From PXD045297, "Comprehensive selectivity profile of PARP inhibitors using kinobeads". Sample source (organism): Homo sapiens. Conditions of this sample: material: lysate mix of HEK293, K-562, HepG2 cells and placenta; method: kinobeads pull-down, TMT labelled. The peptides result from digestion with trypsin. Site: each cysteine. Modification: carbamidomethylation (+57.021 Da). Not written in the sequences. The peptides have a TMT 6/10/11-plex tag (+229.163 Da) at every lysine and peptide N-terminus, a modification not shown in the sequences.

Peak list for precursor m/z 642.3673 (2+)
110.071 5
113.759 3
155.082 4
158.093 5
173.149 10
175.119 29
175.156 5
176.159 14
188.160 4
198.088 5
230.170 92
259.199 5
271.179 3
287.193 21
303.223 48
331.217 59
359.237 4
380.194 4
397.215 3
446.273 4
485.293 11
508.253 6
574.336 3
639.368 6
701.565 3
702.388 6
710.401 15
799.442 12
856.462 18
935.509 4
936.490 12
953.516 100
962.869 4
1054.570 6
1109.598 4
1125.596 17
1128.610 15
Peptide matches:
#1 TPGPGAQSALR (99%)
Precursor error: +0.3 ppm | Explained intensity: 78% | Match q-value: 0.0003 | Protein's organism: Homo sapiens
Peak labels: internal PG (155.082), y1-NH3 (158.093), y1 (175.119), intact tag (230.170), y2-NH3 (271.179), a1 (303.223), b1 (331.217), y3 (359.237), internal PGPGA (380.194), y4 (446.273), b3 (485.293), internal PGPGAQ (508.253), y5 (574.336), b5 (639.368), y7 (702.388), b6 (710.401), y8 (799.442), y9 (856.462), y10-H2O (935.509), y10-NH3 (936.490), y10 (953.516)